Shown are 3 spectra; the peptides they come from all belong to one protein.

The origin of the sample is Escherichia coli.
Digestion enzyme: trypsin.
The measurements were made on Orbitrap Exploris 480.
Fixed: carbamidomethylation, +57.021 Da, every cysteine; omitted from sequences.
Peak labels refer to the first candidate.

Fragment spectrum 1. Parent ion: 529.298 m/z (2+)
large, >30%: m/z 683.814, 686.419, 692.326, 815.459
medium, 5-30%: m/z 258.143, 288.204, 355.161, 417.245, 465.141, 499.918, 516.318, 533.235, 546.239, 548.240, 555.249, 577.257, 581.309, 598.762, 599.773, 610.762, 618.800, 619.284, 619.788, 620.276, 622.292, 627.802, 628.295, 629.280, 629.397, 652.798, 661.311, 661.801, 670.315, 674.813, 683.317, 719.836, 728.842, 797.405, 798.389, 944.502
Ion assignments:
288.204 y2
417.245 y3
516.318 y4
629.397 y5
686.419 y6
815.459 y7
944.502 y8
Suggested sequence: LEEGLVELR
Posterior probability: 99%
Other possibilities: none in contention

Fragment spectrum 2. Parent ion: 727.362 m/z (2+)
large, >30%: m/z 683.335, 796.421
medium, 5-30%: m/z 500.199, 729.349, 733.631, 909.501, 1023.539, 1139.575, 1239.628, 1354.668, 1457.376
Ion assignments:
683.335 y6
796.421 y7
909.501 y8
1023.539 y9
1239.628 y11
1354.668 y12
Suggested sequence: VDTDNILNSSTFK
Posterior probability: 99%
Other possibilities: none in contention

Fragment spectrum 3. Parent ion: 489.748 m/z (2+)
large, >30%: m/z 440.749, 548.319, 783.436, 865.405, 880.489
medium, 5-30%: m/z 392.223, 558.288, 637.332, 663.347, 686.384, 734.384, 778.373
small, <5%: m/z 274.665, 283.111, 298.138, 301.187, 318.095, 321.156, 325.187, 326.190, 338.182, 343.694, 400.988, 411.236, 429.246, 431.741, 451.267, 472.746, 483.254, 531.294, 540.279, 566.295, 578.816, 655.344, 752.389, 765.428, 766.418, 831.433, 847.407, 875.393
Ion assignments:
274.665 y4²⁺
298.138 b3-H2O
318.095 int. SDD
321.156 y2-NH3
338.182 y2
451.267 y3
531.294 y4-NH3
548.319 y4
663.347 y5
778.373 y6
865.405 y7
Suggested sequence: LSDDPIYR
Posterior probability: 99%
Other possibilities: none in contention

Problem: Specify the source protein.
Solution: C4-dicarboxylate transporter DcuA (dcuA, P0ABN7).

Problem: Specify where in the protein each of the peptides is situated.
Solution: LSDDPIYR (194-201), LEEGLVELR (204-212), VDTDNILNSSTFK (279-291).

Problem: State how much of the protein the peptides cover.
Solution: 7% of the sequence (30 out of 433 residues).